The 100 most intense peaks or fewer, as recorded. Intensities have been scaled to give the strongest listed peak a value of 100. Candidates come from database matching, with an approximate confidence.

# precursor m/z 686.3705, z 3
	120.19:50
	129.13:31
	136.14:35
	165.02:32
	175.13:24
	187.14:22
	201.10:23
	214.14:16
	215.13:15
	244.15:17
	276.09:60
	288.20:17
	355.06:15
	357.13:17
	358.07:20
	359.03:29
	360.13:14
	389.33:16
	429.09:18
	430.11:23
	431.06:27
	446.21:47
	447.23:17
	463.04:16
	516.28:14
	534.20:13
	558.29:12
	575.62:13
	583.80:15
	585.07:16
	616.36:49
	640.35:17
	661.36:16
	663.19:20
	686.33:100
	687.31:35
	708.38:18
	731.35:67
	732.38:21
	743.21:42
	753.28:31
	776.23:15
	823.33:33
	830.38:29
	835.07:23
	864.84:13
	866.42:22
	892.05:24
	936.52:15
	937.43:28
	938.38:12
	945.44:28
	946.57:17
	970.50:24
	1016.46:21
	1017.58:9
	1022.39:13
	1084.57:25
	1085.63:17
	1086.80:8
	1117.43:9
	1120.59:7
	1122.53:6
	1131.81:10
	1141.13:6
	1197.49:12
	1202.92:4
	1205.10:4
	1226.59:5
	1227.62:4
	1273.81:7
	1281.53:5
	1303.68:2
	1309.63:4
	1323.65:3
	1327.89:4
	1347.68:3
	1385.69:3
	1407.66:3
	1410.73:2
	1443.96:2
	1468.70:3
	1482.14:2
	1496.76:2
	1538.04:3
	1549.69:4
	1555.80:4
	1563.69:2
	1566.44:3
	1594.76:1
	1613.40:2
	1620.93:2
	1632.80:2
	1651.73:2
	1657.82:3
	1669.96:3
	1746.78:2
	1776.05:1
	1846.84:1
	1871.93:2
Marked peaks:
ion	m/z
y5	640.35
y6 +L	753.28
y7 +I	866.42
y8 +A	937.43
y9 +F	1084.57
y13	1555.80
y14++ +L	835.07
b2 +FQ	276.09
b3 +I	389.33
b5 +LN	616.36
b6 +D	731.35
b9 +EIF	1120.59
y1-H2O	129.13
y11-NH3	1309.63
Imm-F	120.19
Imm-Y	136.14
b6 iso1	732.38
y8 iso1	938.38
y9 iso1	1085.63
ID: FQILNDEIFAILDKYSK (prob. 99%)
Formula: C97H149N21O28; Theoretical neutral mass: 2056.0881 Da; Intensity explained: 32%; Bond coverage: 10 of 16; Observed mass: 2056.090 Da

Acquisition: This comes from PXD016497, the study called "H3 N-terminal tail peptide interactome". Organism(s): Xenopus laevis. The sample: material: egg extract; extract: biotinylated H3.3 N-terminal tail peptide pull-down, streptavidin beads. Protease used: trypsin. Run on Orbitrap Fusion, fragmented with HCD. Expect fragment mass errors of up to 0.5 m/z.